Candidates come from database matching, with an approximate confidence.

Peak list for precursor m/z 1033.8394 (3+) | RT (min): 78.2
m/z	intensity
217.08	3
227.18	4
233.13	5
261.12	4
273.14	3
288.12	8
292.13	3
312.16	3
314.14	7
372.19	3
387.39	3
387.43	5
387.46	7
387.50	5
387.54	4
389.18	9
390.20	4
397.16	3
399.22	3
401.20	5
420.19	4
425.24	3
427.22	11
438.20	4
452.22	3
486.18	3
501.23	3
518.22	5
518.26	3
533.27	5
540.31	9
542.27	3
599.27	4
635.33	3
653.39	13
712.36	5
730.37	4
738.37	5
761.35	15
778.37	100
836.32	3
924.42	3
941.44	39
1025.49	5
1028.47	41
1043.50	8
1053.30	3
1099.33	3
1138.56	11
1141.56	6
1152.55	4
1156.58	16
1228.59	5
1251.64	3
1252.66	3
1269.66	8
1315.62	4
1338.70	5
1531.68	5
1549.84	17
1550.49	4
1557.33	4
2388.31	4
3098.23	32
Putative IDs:
1) IISEASEPTDLIIWSESSLSYPYQENK	99%
PTMs: none; Elemental formula: C139H211N31O49; Calculated mass: 3098.4972 Da; Precursor neutral mass: 3098.496 Da
Annotation: y(6) (778.37), y(8) (1028.47), y(7) (941.44), b(11) (1156.58), y(6)-NH3 (761.35), PTDLII internal (653.39), b(11)-H2O (1138.56), PTDL internal (427.22), PTDLI internal (540.31), PYQ internal (389.18), SEA internal (288.12), b(10) (1043.50), b(12) (1269.66), SEP internal (314.14), y(9) (1141.56), ISEA internal (401.20), y(10) (1228.59), b(10)-H2O (1025.49), b(7)-H2O (712.36), YP-CO internal (233.13), PYQE internal (518.22), y(13) (1531.68), b(7) (730.37), YP internal (261.12), y(3) (390.20), y(11) (1315.62), b(2) (227.18), b(4)-H2O (425.24), y(4) (518.26), y(4)-NH3 (501.23), y(7)-NH3 (924.42), b(12)-H2O (1251.64), y(3)-H2O (372.19), YQ internal (292.13), SE internal (217.08)

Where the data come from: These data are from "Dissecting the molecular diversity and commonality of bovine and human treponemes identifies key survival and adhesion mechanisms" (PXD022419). The sample: organism: Treponema phagedenis; material: cell pellet. Enzymatic digestion was performed using trypsin. MS instrument: Q Exactive.